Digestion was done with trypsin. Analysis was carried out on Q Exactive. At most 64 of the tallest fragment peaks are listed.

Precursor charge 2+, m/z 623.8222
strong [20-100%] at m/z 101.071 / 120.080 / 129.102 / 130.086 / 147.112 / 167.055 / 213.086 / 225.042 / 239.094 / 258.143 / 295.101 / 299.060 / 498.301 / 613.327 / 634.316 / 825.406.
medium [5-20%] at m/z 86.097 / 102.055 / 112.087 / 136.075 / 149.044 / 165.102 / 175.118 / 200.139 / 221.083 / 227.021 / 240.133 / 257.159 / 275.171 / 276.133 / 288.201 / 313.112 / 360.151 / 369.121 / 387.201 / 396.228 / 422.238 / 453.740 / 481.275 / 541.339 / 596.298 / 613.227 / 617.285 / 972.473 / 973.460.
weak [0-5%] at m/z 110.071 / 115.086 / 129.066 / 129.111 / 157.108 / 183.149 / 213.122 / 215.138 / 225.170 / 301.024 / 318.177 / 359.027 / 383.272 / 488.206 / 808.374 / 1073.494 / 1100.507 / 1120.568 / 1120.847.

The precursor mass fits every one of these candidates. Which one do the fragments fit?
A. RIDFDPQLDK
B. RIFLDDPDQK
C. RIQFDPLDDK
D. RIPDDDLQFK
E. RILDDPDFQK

Answer: E
For the b and y ions, the match counts are 1 for A, 3 for B, 1 for C, 3 for D and 9 for E.

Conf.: secure
Marked peaks:
147.112  y_1
275.171  y_2
422.238  y_3
634.316  y_5
383.272  b_3
498.301  b_4
613.327  b_5
825.406  b_7
972.473  b_8
129.102  y_1-H2O
130.086  y_1-NH3
257.159  y_2-H2O
258.143  y_2-NH3
617.285  y_5-NH3
481.275  b_4-NH3
596.298  b_5-NH3
808.374  b_7-NH3
129.111  a_1
213.086  DP internal
276.133  FQ internal
360.151  PDF internal
86.097  imm(L/I)
101.071  imm(Q)
112.087  imm(R-NH3)
120.080  imm(F)